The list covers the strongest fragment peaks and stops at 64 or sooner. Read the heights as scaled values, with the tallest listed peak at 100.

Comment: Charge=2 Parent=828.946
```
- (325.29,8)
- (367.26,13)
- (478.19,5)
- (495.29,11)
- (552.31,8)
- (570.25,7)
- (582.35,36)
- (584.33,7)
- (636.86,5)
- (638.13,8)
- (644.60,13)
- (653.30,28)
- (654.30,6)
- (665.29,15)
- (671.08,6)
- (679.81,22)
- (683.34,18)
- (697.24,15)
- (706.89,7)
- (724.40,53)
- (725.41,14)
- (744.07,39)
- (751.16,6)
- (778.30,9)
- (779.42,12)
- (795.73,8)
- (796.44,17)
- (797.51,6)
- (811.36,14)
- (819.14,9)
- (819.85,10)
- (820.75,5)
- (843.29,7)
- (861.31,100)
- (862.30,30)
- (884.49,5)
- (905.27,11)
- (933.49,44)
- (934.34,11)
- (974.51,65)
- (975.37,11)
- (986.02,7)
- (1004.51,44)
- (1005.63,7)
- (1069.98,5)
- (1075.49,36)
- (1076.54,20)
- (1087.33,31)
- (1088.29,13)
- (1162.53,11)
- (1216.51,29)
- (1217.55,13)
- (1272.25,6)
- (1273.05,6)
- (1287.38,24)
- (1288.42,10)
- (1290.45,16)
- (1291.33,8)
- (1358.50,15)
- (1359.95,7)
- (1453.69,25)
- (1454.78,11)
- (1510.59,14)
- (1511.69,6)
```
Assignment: VAGAAAELLHAASQYGK, 0.99
Mods: none
Share of listed intensity explained: 87%
Bond coverage: 15 of 16
Source protein: Expressed protein (LOC_Os03g11220, Q10Q42)
Protein positions: 63-79
Species: Oryza sativa
Precursor neutral mass: 1655.877 Da
Residues whose order the peaks leave open: G3-A4
Peak annotations:
ion	m/z
y3	367.26
y4-NH3	478.19
y4	495.29
b7-H2O	552.31
b7	570.25
y5	582.35
y12 2+	644.60
y6	653.30
y6 isotope	654.30
b8-H2O	665.29
y13 2+	679.81
b8	683.34
y7	724.40
y7 isotope	725.41
y15 2+	744.07
b9-H2O	778.30
y16 2+	779.42
b9	796.44
b9 isotope	797.51
prec-H2O 2+	819.85
y8-H2O	843.29
y8	861.31
y8 isotope	862.30
b10	933.49
b10 isotope	934.34
y9	974.51
y9 isotope	975.37
b11	1004.51
b11 isotope	1005.63
b12	1075.49
b12 isotope	1076.54
y10	1087.33
y10 isotope	1088.29
b13	1162.53
y11	1216.51
y11 isotope	1217.55
y12	1287.38
y12 isotope	1288.42
b14	1290.45
b14 isotope	1291.33
y13	1358.50
b15	1453.69
b15 isotope	1454.78
b16	1510.59
b16 isotope	1511.69

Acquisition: organism=Oryza sativa. Shotgun proteogenomics of undifferentiated cultured rice cells to build a proteome database that maps peptides to the rice genome and finds novel gene features. Tryptic digests were analysed unfractionated or after strong cation exchange or isoelectric focusing fractionation. Sample details: material: undifferentiated cultured cells; extract: tryptic digest; fraction: IEF fraction 5. The peptides come from proteins digested with trypsin. Data acquired on LTQ Orbitrap. Expect fragment mass errors of up to 0.5 m/z.